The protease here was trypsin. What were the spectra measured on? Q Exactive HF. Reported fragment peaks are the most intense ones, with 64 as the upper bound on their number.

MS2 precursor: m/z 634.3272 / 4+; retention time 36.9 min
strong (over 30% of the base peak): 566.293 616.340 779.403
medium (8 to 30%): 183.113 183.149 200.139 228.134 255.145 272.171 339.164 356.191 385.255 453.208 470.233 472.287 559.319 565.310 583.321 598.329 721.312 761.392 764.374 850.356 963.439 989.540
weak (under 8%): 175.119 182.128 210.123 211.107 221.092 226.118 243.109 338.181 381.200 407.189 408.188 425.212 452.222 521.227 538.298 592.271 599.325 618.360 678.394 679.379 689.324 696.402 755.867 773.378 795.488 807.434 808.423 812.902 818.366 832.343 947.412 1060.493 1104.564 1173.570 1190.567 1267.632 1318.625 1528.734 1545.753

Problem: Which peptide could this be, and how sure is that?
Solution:
* QVQNLLEEANKYDPIYGSSLPR: confident, 99%

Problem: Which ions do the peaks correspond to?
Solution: 175.12 y1; 200.14 a2; 210.12 b2-H2O; 211.11 b2-NH3; 221.09 internal-YG; 228.13 b2; 243.11 internal-QN; 255.15 y2-NH3; 272.17 y2; 338.18 b3-H2O; 339.16 b3-NH3; 356.19 b3; 381.20 y7-H2O++; 385.26 y3; 407.19 internal-KYD; 452.22 b4-H2O; 453.21 b4-NH3; 470.23 b4; 472.29 y4; 559.32 y5; 565.31 b5-H2O; 566.29 b5-NH3; 583.32 b5; 598.33 y6-H2O; 616.34 y6; 678.39 b6-H2O; 679.38 b6-NH3; 696.40 b6; 761.39 y7-H2O; 764.37 b13-H2O++; 773.38 b13++; 779.40 y7; 807.43 b7-H2O; 808.42 b7-NH3; 812.90 b14-H2O++; 989.54 y9; 1104.56 y10; 1267.63 y11; 1528.73 b13-NH3; 1545.75 b13

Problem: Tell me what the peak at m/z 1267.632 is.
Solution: It is y11 at m/z 1267.632: the last 11 residues (YDPIYGSSLPR), charge 1+.

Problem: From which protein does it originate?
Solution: Histone-lysine N-methyltransferase, H3 lysine-79 specific (DOT1, Q04089), residues 57 to 78.

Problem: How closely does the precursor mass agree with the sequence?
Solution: Compared with the calculated m/z (634.3276), the error amounts to -0.6 ppm.